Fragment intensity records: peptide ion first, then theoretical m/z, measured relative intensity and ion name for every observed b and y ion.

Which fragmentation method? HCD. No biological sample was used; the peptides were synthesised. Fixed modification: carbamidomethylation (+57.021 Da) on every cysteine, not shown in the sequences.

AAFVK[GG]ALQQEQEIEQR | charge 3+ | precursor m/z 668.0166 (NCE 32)
[143.081, 34] b(2)
[175.119, 37] y(1)
[290.150, 76] b(3)
[303.178, 50] y(2)
[432.220, 75] y(3)
[536.301, 12] b(9)^2
[545.304, 63] y(4)
[631.356, 23] b(5)
[674.347, 93] y(5)
[702.393, 11] b(6)
[802.405, 100] y(6)
[807.416, 33] y(12)^2
[815.477, 14] b(7)
[930.484, 12] y(14)^2
[931.448, 79] y(7)
[1059.506, 80] y(8)
[1187.565, 29] y(9)
[1300.649, 36] y(10)
[1371.686, 34] y(11)

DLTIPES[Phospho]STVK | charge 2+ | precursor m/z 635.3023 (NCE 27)
[147.113, 3] y(1)
[229.118, 13] b(2)
[330.166, 32] b(3)
[414.181, 13] y(7)^2
[443.250, 4] b(4)
[470.723, 2] y(8)^2
[601.259, 2] y(5)
[827.355, 100] y(7)
[940.439, 8] y(8)
[1041.486, 13] y(9)

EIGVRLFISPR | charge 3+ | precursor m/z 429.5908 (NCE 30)
[175.119, 4] y(1)
[272.172, 6] y(2)
[359.204, 20] y(3)
[444.774, 10] y(7)^2
[472.288, 19] y(4)
[494.309, 4] y(8)^2
[522.819, 100] y(9)^2
[579.361, 5] y(10)^2
[619.356, 6] y(5)
[732.440, 2] y(6)

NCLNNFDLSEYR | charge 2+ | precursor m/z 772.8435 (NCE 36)
[175.119, 37] y(1)
[275.081, 95] b(2)
[338.182, 65] y(2)
[388.165, 36] b(3)
[467.225, 12] y(3)
[502.208, 3] b(4)
[554.257, 37] y(4)
[667.341, 100] y(5)
[782.368, 55] y(6)
[929.436, 39] y(7)
[1043.479, 45] y(8)
[1157.522, 73] y(9)
[1270.606, 46] y(10)